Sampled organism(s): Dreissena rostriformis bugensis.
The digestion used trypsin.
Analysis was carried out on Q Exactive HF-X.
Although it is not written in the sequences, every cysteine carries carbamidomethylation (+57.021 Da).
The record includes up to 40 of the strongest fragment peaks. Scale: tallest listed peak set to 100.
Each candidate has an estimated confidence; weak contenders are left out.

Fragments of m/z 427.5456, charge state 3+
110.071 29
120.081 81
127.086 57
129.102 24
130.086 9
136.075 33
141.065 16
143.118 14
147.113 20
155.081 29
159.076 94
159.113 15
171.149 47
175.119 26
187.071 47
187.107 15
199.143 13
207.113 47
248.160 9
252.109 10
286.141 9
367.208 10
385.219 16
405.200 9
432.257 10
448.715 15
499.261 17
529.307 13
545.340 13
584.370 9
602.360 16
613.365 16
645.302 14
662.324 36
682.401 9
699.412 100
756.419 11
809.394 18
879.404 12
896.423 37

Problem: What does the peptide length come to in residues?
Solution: It has 11 residues.

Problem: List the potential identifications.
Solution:
  DAVVSFYNHTK (firm, 99%)

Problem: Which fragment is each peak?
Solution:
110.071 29 imm. H
120.081 81 imm. F
127.086 57 unknown
129.102 24 y1-H2O
130.086 9 y1-NH3
136.075 33 imm. Y
141.065 16 unknown
143.118 14 unknown
147.113 20 y1
155.081 29 unknown
159.076 94 a2
159.113 15 int VS-CO
171.149 47 int VV-CO
175.119 26 unknown
187.071 47 b2
187.107 15 int VS
199.143 13 int VV
207.113 47 unknown
248.160 9 y2
252.109 10 int NH
286.141 9 b3
367.208 10 y3-H2O
385.219 16 y3
405.200 9 y6 2+
432.257 10 unknown
448.715 15 y7 2+
499.261 17 y4
529.307 13 unknown
545.340 13 unknown
584.370 9 unknown
602.360 16 unknown
613.365 16 unknown
645.302 14 y5-NH3
662.324 36 y5
682.401 9 unknown
699.412 100 unknown
756.419 11 unknown
809.394 18 y6
879.404 12 unknown
896.423 37 unknown

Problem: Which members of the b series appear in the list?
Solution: b2 and b3.

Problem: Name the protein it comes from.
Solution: Sulfotransferase domain-containing protein (DPMN_031706, A0A9D4M3L8, Dreissena polymorpha), residues 141 to 151 (other genes whose proteins hold it: 1).

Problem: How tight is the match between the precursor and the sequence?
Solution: Computed m/z 427.5472, giving -3.7 ppm error.

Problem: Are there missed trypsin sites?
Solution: No missed cleavages.